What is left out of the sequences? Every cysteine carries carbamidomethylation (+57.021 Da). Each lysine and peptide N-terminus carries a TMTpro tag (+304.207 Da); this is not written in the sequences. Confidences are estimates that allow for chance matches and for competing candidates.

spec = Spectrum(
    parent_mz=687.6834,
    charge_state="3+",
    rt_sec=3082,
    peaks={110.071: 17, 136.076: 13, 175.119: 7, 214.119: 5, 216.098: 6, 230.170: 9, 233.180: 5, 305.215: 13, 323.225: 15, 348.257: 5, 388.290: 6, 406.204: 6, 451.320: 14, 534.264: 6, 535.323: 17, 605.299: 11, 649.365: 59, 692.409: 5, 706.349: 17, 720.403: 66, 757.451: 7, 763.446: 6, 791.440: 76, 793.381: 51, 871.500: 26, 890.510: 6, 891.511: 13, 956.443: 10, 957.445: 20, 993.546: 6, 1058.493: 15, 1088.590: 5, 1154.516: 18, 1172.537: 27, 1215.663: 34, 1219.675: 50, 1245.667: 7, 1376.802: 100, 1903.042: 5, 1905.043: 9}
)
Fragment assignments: y1+ (175.119) | y4+ (406.204) | y5+ (534.264) | y6+ (605.299) | y7+ (706.349) | y8+ (793.381) | y9+ (956.443) | b2+ (535.323) | b3+ (649.365) | b4+ (720.403) | b5+ (791.440) | b6+ (890.510) | y11-NH3+ (1154.516) | a4+ (692.409) | a5+ (763.446) | int(VN) (214.119) | int(NT) (216.098) | Imm-Y (136.076) | whole tag (305.215)
Assignment: MVNAAVNTYSTAQSGSR [very high]
Formula: C79[13C]7H142N24[15N]2O30S | Precursor mass error: +0.1 ppm | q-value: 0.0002 | Protein match: Neuronal tyrosine-phosphorylated phosphoinositide-3-kinase adaptor 2 (Nyap2, A0A8I5ZK71) | Position in protein: 516-532 | Measured neutral mass: 2060.028 Da | Order not fixed by the main ion series: M1-V2, N7-T8, S14-S16

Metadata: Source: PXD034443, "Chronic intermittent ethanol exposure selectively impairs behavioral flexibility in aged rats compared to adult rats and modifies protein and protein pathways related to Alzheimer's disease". The sample was prepared from Rattus norvegicus. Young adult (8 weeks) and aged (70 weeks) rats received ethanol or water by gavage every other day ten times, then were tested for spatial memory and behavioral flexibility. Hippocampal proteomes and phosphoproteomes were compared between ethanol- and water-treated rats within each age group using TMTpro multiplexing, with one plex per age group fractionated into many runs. Sample conditions: material: hippocampus; time: aged (70 weeks old at start); tmt mix: ethanol gavage and water gavage rats; fraction: 8. Enzyme used for proteolysis: trypsin. The instrument was Q Exactive HF.